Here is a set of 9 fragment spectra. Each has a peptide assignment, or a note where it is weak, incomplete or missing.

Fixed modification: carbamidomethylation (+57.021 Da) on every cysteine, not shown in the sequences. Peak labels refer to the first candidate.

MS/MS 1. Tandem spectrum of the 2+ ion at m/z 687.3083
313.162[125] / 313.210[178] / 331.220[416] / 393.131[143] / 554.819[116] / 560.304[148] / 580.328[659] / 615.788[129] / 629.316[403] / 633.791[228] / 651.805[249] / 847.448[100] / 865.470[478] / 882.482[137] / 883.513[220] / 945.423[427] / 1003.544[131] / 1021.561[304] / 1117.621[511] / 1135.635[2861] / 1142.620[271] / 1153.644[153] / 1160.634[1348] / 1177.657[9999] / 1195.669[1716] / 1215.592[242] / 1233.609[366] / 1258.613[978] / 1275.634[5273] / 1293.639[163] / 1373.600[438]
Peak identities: 331.22 = y2 +RR | 883.51 = y7 | 313.21 = y2-H2O | 554.82 = y9-H3PO4(2+) | 393.13 = b3-H3PO4 | 945.42 = b8-H3PO4 | 1373.60 = precursor
Plausible peptides: {"S[Phospho]RS[Phospho]PLLNDRR": "probable"}
Calculated mass: 1372.6014 Da; Precursor error: +0.5 ppm; Neutral mass: 1372.602 Da

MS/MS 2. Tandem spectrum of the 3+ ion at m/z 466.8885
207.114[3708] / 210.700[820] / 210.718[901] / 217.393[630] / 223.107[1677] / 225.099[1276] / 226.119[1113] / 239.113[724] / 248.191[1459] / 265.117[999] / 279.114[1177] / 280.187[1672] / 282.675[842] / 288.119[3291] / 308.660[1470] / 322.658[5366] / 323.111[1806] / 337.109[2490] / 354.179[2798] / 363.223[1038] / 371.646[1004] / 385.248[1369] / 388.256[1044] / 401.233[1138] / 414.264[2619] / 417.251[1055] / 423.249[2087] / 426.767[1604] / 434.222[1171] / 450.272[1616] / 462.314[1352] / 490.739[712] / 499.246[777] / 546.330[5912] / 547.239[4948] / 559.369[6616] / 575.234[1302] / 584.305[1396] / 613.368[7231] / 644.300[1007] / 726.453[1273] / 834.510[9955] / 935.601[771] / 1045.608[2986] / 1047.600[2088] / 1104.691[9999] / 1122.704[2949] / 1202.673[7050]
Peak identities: 388.26 = y3 +QLK | 613.37 = y5 +PQ | 726.45 = y6 +L | 225.10 = b2 +HS | 337.11 = b6(2+) | 575.23 = b6-H3PO4 | 288.12 = b6-H3PO4(2+)
Plausible peptides: {"HSGS[Phospho]SHLPQQLK": "possible", "HSGSS[Phospho]HLPQQLK": "possible", "HS[Phospho]GSSHLPQQLK": "unlikely"}
The doubt is over which residue is modified.
Neutral mass: 1397.644 Da

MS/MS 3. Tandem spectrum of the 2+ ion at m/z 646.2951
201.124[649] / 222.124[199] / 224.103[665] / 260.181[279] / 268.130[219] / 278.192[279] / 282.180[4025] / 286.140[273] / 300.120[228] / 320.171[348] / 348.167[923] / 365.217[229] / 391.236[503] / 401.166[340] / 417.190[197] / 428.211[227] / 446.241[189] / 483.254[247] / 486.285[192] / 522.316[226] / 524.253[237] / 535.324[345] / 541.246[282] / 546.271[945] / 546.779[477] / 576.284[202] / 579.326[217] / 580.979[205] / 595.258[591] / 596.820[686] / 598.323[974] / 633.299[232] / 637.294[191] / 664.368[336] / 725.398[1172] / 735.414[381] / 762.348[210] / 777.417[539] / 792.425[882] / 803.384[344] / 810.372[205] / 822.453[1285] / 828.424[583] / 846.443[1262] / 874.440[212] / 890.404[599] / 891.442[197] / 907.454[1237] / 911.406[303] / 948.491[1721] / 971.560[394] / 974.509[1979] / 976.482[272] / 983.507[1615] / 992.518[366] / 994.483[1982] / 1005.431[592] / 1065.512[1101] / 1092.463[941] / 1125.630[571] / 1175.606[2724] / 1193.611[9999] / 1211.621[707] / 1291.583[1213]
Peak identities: 391.24 = y3 +PFK | 777.42 = y6 +TER | 541.25 = y8(2+) +HS[Phospho] | 348.17 = b3 +[Gln->pyro-Glu]-QVH | 846.44 = y7-H3PO4 | 983.51 = y8-H3PO4 | 417.19 = b4-H3PO4 | 803.38 = b7-H3PO4 | 524.25 = b9-H3PO4(2+) | 320.17 = a3 | 637.29 = precursor-H2O(2+) | 1291.58 = precursor
Plausible peptides: {"[Gln->pyro-Glu]-QVHS[Phospho]TERPFK": "probable"}
Calculated mass: 1290.5758 Da; Precursor error: -0.1 ppm; Neutral mass: 1290.576 Da

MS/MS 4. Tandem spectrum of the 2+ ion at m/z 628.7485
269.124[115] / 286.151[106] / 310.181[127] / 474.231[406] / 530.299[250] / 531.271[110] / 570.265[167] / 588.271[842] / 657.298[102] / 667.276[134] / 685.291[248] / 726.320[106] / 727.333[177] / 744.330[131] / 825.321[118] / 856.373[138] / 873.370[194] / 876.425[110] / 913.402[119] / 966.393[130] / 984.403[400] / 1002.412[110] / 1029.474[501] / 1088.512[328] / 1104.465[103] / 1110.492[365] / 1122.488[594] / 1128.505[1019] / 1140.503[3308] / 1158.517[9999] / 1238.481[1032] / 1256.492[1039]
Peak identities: 474.23 = y4 | 588.27 = y5 +N | 286.15 = b2 +ER | 570.27 = y5-H2O | 657.30 = y6-H3PO4 | 744.33 = y7-H3PO4 | 873.37 = y8-H3PO4 | 1029.47 = y9-H3PO4 | 269.12 = b2-NH3 | 685.29 = b6-H3PO4 | 984.40 = b9-H3PO4 | 1256.49 = precursor
Plausible peptides: {"ERESS[Phospho]NPSDR": "likely", "ERES[Phospho]SNPSDR": "unlikely"}
The doubt is over which residue is modified.
Neutral mass: 1255.482 Da

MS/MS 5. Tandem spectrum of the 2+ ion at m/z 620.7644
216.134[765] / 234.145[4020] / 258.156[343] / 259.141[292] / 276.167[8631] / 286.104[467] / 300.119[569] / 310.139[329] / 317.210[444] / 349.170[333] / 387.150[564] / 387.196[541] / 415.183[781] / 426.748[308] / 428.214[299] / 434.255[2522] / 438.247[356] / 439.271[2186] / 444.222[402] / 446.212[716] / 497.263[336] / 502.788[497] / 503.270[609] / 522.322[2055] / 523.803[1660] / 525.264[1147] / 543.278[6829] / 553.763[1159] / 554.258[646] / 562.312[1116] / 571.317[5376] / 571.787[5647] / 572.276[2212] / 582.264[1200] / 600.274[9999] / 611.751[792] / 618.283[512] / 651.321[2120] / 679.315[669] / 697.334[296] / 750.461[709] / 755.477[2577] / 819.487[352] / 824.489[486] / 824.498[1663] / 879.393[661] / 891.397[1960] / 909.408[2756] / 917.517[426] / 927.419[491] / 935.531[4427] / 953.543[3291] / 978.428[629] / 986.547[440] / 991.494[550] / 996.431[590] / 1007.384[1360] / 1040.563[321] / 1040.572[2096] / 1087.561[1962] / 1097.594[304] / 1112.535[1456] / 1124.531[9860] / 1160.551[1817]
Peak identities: 234.15 = y2 +SK | 349.17 = y3 +D | 543.28 = y5 +PP | 258.16 = b2 +RT | 387.20 = b3 +E | 444.22 = b4 +G | 1007.38 = b9 | 216.13 = y2-H2O | 428.21 = y4-H2O | 525.26 = y5-H2O | 600.27 = b6-H3PO4 | 697.33 = b7-H3PO4 | 909.41 = b9-H3PO4 | 996.43 = b10-H3PO4 | 611.75 = precursor-H2O(2+) | 300.12 = int. PDS | 310.14 = int. PPD
Plausible peptides: {"RTEGSS[Phospho]PPDSK": "likely", "RTEGS[Phospho]SPPDSK": "unlikely"}
The doubt is over which residue is modified.
Neutral mass: 1239.514 Da

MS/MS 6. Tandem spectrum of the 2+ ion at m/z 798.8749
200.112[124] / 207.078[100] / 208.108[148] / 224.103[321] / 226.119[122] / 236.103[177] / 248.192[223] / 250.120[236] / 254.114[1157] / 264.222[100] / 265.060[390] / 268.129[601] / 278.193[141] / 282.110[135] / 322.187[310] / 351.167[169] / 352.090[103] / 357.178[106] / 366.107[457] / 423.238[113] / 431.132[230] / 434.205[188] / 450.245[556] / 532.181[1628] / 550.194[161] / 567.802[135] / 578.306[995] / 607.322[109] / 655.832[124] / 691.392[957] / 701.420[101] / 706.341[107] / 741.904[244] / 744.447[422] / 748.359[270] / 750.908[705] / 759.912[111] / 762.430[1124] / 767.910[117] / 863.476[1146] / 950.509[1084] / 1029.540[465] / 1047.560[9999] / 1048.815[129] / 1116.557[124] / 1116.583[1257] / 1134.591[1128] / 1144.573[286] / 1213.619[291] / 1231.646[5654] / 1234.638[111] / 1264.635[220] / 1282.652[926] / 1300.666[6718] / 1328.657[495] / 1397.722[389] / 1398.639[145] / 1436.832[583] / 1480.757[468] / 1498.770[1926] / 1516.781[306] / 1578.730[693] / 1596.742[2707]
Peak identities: 322.19 = y2 +FR | 450.25 = y3 +Q | 578.31 = y4 +Q | 691.39 = y5 +L | 762.43 = y6 +A | 863.48 = y7 +T | 950.51 = y8 +S | 1047.56 = y9 +P | 1134.59 = y10 +S | 567.80 = y10(2+) | 1231.65 = y11 +P | 1398.64 = y12 +S[Phospho] | 748.36 = y13(2+) +P | 366.11 = b3 +TPS[Phospho] | 550.19 = b5 +PS | 423.24 = y7-H2O(2+) | 1029.54 = y9-H2O | 1116.58 = y10-H2O | 1213.62 = y11-H2O | 607.32 = y11-H2O(2+) | 1300.67 = y12-H3PO4 | 1397.72 = y13-H3PO4 | 268.13 = b3-H3PO4 | 532.18 = b5-H2O | 1596.74 = precursor | 265.06 = int. PS[Phospho] | 352.09 = int. S[Phospho]PS | 357.18 = int. PSTA
Plausible peptides: {"TPS[Phospho]PSPSTALQQFR": "confident"}
Calculated mass: 1595.7345 Da; Precursor error: +0.5 ppm; Neutral mass: 1595.735 Da

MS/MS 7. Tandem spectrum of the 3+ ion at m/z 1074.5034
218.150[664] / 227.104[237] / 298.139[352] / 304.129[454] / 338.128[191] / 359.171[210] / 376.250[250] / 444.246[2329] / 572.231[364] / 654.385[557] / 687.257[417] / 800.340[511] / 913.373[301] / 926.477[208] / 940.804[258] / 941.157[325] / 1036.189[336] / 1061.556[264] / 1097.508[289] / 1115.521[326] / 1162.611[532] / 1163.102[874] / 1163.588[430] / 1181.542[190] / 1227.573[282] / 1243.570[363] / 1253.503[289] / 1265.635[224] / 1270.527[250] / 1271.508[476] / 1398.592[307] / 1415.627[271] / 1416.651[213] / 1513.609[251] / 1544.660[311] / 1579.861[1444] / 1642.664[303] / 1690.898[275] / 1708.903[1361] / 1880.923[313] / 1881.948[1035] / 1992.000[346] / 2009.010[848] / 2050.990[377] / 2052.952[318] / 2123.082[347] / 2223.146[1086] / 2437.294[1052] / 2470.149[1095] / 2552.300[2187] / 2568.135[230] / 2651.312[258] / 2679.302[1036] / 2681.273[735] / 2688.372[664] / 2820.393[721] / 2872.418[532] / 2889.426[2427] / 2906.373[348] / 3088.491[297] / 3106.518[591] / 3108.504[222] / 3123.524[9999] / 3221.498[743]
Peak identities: 218.15 = y2 +AK | 444.25 = y4 +PE | 654.39 = y6 +PL | 1579.86 = y14 | 1708.90 = y15 +E | 2009.01 = y18 +QGD | 1061.56 = y19(2+) +I | 2223.15 = y20 +T | 1162.61 = y21(2+) +T | 2437.29 = y22 +L | 2552.30 = y23 +D | 2820.39 = y25 +MH | 940.80 = y25(3+) | 1398.59 = b12 | 1513.61 = b13 +D | 1642.66 = b14 +E | 2568.14 = b22 | 1690.90 = y15-H2O | 1992.00 = y18-NH3 | 2889.43 = y26-H2O | 304.13 = b3-H3PO4 | 572.23 = b5-H3PO4 | 687.26 = b6-H3PO4 | 800.34 = b7-H3PO4 | 1115.52 = b10-H3PO4 | 1243.57 = b11-H3PO4 | 1415.63 = b13-H3PO4 | 1544.66 = b14-H3PO4 | 2470.15 = b22-H3PO4 | 2906.37 = b26-H3PO4 | 3221.50 = precursor | 227.10 = int. EP | 298.14 = int. PEA
Plausible peptides: {"S[Phospho]FSMHDLTTIQGDEPVGQRPYQPLPEAK": "possible", "SFS[Phospho]MHDLTTIQGDEPVGQRPYQPLPEAK": "possible"}
The doubt is over which residue is modified.
Neutral mass: 3220.488 Da

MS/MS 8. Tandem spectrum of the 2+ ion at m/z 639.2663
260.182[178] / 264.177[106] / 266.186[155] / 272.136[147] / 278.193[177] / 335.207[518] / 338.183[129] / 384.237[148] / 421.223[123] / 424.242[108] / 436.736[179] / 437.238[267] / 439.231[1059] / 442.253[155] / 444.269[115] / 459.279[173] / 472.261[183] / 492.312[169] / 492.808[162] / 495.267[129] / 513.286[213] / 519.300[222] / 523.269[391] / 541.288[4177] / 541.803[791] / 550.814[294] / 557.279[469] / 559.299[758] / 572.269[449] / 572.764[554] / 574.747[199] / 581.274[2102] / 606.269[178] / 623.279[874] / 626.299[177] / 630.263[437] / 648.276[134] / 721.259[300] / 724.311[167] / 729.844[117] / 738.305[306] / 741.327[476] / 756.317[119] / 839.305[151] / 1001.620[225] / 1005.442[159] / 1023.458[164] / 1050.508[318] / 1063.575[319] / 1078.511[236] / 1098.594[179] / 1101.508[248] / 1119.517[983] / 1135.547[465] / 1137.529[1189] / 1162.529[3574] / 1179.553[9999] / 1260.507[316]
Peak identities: 338.18 = y2 +YR | 439.23 = y3 +T | 721.26 = y5 +S[Phospho]D | 574.75 = y8(2+) +RRD | 442.25 = b3 +ERR | 557.28 = b4 +D | 839.31 = b6 +S[Phospho]D | 421.22 = y3-H2O | 623.28 = y5-H3PO4 | 738.31 = y6-H3PO4 | 1050.51 = y8-H3PO4 | 424.24 = b3-H2O | 626.30 = b5-H3PO4 | 741.33 = b6-H3PO4 | 1005.44 = b8-H3PO4 | 630.26 = precursor-H2O(2+)
Plausible peptides: {"ERRDS[Phospho]DTYR": "probable"}
Calculated mass: 1276.5197 Da; Precursor error: -1.3 ppm; Neutral mass: 1276.518 Da

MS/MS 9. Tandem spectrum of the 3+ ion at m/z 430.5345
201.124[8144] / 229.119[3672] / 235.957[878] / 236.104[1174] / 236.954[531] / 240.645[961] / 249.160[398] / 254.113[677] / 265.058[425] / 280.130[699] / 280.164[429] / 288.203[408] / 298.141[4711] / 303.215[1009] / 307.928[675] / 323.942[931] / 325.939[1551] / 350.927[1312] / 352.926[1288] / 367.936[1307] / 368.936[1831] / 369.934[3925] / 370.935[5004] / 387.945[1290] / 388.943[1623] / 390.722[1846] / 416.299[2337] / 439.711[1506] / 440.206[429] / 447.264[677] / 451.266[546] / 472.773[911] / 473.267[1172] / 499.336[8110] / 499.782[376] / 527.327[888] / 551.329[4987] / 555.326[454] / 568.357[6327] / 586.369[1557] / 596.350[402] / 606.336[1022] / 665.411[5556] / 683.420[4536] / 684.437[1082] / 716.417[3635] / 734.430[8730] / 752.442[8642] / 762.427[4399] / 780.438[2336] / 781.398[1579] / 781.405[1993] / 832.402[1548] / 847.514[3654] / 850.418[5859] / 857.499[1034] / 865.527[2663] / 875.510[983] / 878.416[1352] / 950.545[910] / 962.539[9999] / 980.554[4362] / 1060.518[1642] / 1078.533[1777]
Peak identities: 303.22 = y2 +RK | 416.30 = y3 +L | 781.40 = y6 +PST[Phospho] | 229.12 = b2 +ID | 499.34 = y4-H3PO4 | 586.37 = y5-H3PO4 | 683.42 = y6-H3PO4 | 850.42 = y7-H3PO4 | 1078.53 = y9-H3PO4 | 201.12 = a2
Plausible peptides: {"IDIS[Phospho]PST[Phospho]LRK": "probable", "IDIS[Phospho]PS[Phospho]TLRK": "unlikely"}
The doubt is over which residue is modified.
Calculated mass: 1288.5829 Da; Precursor error: -1.0 ppm; Neutral mass: 1288.582 Da

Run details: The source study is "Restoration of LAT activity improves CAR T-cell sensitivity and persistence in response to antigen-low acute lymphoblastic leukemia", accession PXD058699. The analysed material came from Homo sapiens. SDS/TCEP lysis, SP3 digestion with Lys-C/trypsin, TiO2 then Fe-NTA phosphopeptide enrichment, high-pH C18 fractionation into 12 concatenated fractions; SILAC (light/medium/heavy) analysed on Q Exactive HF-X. The proteins underwent trypsin digestion. Spectrometer: Q Exactive HF-X. Multiply charged fragments may be listed at their singly charged m/z, since the data were charge-deconvoluted.